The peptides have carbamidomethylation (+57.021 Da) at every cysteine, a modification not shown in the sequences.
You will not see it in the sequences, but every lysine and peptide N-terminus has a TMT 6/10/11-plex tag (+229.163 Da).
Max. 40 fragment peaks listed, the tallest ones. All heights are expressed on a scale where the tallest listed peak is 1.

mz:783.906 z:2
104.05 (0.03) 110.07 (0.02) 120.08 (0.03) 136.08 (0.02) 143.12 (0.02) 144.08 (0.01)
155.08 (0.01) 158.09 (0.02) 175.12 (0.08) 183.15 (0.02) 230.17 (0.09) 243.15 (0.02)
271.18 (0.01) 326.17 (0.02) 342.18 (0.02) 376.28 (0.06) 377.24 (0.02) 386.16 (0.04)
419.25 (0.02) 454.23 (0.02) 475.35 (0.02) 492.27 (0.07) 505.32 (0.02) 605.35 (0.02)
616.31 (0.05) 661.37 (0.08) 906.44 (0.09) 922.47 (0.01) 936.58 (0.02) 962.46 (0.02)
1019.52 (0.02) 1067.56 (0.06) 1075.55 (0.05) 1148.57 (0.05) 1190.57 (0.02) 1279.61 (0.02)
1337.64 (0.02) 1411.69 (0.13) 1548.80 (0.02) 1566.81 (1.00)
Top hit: FDLGEDIEMLR
Estimated confidence: 99%
Competing matches: none found
Modifications: only the fixed ones
Calculated monoisotopic mass: 1565.7962 Da
Explained intensity: 73%
Bond coverage: 8 of 10
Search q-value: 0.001
Peaks accounted for: M immonium at 104.05, F immonium at 120.08, y1-NH3 at 158.09, y1 at 175.12, whole tag at 230.17, y2-NH3 at 271.18, b1 at 377.24, y3 at 419.25, b2 at 492.27, b3 at 605.35, y5 at 661.37, b6 at 906.44, y8 at 962.46, b7 at 1019.52, y9 at 1075.55, b8 at 1148.57, y10 at 1190.57, b9 at 1279.61, precursor at 1566.81

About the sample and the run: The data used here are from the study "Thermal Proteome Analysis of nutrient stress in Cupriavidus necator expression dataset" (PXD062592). Sample: Cupriavidus necator H16. Sample details: strain: H16; material: cells. The proteins underwent trypsin digestion. For these measurements the instrument was Q Exactive. Fragment peaks have been charge-reduced to 1+ wherever their charge could be determined.